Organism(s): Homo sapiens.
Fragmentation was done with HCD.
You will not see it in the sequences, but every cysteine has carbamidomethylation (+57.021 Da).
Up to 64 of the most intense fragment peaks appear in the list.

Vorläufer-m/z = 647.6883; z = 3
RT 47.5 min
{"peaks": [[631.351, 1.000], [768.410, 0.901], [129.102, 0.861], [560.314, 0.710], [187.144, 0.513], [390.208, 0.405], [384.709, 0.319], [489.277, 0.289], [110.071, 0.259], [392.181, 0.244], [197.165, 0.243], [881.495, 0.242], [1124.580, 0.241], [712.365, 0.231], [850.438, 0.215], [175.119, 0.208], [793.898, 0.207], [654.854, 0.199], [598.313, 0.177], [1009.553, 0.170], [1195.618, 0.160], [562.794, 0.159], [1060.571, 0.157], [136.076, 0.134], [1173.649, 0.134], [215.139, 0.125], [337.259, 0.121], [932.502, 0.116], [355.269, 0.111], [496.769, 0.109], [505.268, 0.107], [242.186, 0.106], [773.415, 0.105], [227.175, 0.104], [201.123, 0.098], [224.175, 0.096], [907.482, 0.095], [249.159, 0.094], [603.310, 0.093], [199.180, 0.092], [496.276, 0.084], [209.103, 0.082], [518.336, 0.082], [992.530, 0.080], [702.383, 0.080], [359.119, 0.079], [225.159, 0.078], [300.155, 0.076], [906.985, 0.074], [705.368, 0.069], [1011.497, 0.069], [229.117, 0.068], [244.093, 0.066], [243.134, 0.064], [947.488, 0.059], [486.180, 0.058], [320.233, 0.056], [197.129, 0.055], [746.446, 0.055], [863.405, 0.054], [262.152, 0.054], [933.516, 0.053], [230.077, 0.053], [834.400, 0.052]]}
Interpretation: KLLYDLADQLHAAVGASR 0.99
Chemical formula: C86H141N25O26
Calculated mass: 1940.0480 Da
Error: -2.5 ppm
Share of listed intensity explained: 75%
Cleavages seen: 16 of 17
From protein: Electron transfer flavoprotein subunit alpha, mitochondrial (ETFA, P13804)
Protein's organism: Homo sapiens
Residues the ladder does not order: G15-A16
Peak identities: 110.071 [H immonium] | 136.076 [Y immonium] | 175.119 [y1] | 199.180 [LL-CO internal] | 201.123 [DL-CO internal] | 209.103 [HA internal] | 224.175 [b2-H2O] | 225.159 [b2-NH3] | 227.175 [LL internal] | 229.117 [DL internal] | 242.186 [b2] | 244.093 [DQ internal] | 262.152 [y2] | 300.155 [DLA internal] | 337.259 [b3-H2O] | 355.269 [b3] | 384.709 [y8(2+)] | 390.208 [y4] | 392.181 [LYD internal] | 489.277 [y5] | 496.276 [y10-H2O(2+)] | 496.769 [y10-NH3(2+)] | 505.268 [LLYD internal] | 518.336 [b4] | 560.314 [y6] | 562.794 [y11(2+)] | 598.313 [y12(2+)] | 631.351 [y7] | 654.854 [y13(2+)] | 712.365 [y14(2+)] | 746.446 [b6] | 768.410 [y8] | 793.898 [y15(2+)] | 850.438 [y16(2+)] | 881.495 [y9] | 906.985 [y17(2+)] | 907.482 [y17(2+) M+1] | 932.502 [b8] | 992.530 [y10-NH3] | 1009.553 [y10] | 1060.571 [b9] | 1124.580 [y11] | 1173.649 [b10] | 1195.618 [y12]